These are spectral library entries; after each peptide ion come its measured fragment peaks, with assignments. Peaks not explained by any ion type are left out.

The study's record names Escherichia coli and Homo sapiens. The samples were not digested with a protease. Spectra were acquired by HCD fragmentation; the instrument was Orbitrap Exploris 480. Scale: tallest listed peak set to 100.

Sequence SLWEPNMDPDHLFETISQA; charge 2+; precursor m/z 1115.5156
110.071  10.3 (Imm-H); 120.081  13.1 (Imm-F); 159.092  100.0 (Imm-W); 173.129  21.2 (a_2); 200.103  14.5 (y_2-H2O); 201.087  13.4 (y_2-NH3)
201.124  18.9 (b_2); 212.103  7.5 (int(PN)); 216.098  37.2 (int(SQ)); 218.114  13.8 (y_2); 227.102  5.5 (int(EP)); 288.119  11.7 (y_3-NH3)
305.146  18.0 (y_3); 316.129  28.1 (int(WE)); 387.203  26.8 (b_3); 458.170  15.5 (int(PNMD)); 488.253  4.8 (a_4); 516.246  20.4 (b_4)
739.344  6.2 (int(PDHLFE)); 858.385  4.8 (b_7); 1045.524  5.7 (y_9); 1257.611  16.1 (y_11); 1372.647  5.4 (y_12); 1435.649  4.8 (b_12)
1697.738  7.0 (y_15-NH3); 1711.750  6.1 (b_14); 1714.783  37.9 (y_15); 1812.796  5.4 (b_15)
Confidence in the match: 0.90

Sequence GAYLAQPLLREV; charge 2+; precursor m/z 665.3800
129.066  3.0 (b_2); 136.076  96.6 (Imm-Y); 157.134  4.4 (int(LA-CO)); 183.149  3.7 (int(PL-CO)); 185.129  3.9 (int(LA)); 200.103  5.1 (int(AQ))
207.113  3.0 (int(AY-CO)); 211.144  3.2 (int(PL)); 226.120  2.2 (int(QP)); 229.119  3.7 (y_2-H2O); 235.108  2.7 (int(AY)); 249.160  9.4 (int(YL-CO))
277.155  6.1 (int(YL)); 292.130  40.7 (b_3); 313.188  5.7 (int(LAQ)); 348.193  2.6 (int(AYL)); 377.220  6.0 (a_4); 403.230  10.4 (y_3)
405.214  9.5 (b_4); 418.754  3.1 (y_7-H2O^2); 448.257  8.1 (a_5); 476.251  8.7 (b_5); 480.330  2.2 (int(PLLR)); 629.406  3.3 (y_5)
709.431  4.5 (y_6-NH3); 726.453  100.0 (y_6); 836.502  5.9 (y_7-H2O); 837.490  10.0 (y_7-NH3); 854.511  31.9 (y_7); 908.521  3.3 (y_8-NH3)
925.548  55.7 (y_8); 1038.634  12.7 (y_9)
Confidence in the match: 0.99

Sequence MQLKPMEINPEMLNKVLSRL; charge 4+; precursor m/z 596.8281
132.102  8.7 (y_1); 199.108  10.6 (int(PE-CO)); 227.102  22.0 (int(PE)); 228.135  7.9 (int(IN)); 242.187  11.6 (int(LK)); 243.080  10.8 (b_2-NH3)
260.107  35.3 (b_2); 358.144  26.6 (int(PME)); 373.191  10.6 (b_3); 375.235  15.3 (y_3); 429.713  7.7 (b_7^2); 433.918  13.8 (y_11^3)
471.227  10.2 (int(PMEI)); 486.238  6.9 (int(KPME)); 488.320  39.7 (y_4); 537.330  13.8 (y_9^2); 587.389  39.7 (y_5); 601.849  8.6 (y_10^2)
628.674  7.5 (y_16^3); 629.008  9.9 (y_16^3 M+1); 641.861  12.1 (y_11-NH3^2); 650.377  100.0 (y_11^2); 671.377  8.9 (y_17^3); 698.889  8.0 (y_12-NH3^2)
707.398  30.2 (y_12^2); 715.492  14.9 (y_6); 828.462  8.9 (y_14^2); 829.527  30.0 (y_7); 858.422  43.6 (b_7); 934.003  8.5 (y_16-NH3^2)
971.513  13.2 (b_8); 1073.647  17.5 (y_9); 1085.547  7.7 (b_9); 1202.694  7.3 (y_10); 1299.742  16.1 (y_11)
Confidence in the match: 0.99

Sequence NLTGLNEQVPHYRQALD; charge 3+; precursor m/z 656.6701
110.071  17.0 (Imm-H); 136.076  15.9 (Imm-Y); 143.118  4.2 (int(GL-CO)); 159.077  4.3 (int(TG)); 171.113  3.5 (int(GL)); 200.140  83.1 (a_2)
211.108  5.6 (b_2-NH3); 215.140  3.5 (int(LT)); 228.135  22.7 (b_2); 229.116  4.2 (y_2-H2O); 244.093  5.8 (int(NE)); 258.109  3.6 (int(EQ))
329.184  5.0 (b_3); 372.151  8.9 (int(NEQ)); 386.204  3.6 (b_4); 500.254  9.9 (y_8^2); 602.328  9.7 (y_5); 669.333  3.7 (y_11-H2O^2)
724.360  3.3 (b_7-H2O); 735.361  9.3 (y_12^2); 742.373  6.2 (b_7); 753.383  5.0 (b_13-NH3^2); 765.391  11.4 (y_6); 791.910  3.3 (y_13^2)
792.408  5.1 (y_13^2 M+1); 820.415  11.3 (y_14^2); 862.431  5.5 (y_15-NH3^2); 870.938  13.0 (y_15^2); 902.450  6.7 (y_7); 981.489  3.5 (y_8-H2O)
982.482  4.1 (y_8-NH3); 999.502  100.0 (y_8); 1098.573  12.1 (y_9); 1226.632  6.0 (y_10)
Confidence in the match: 0.99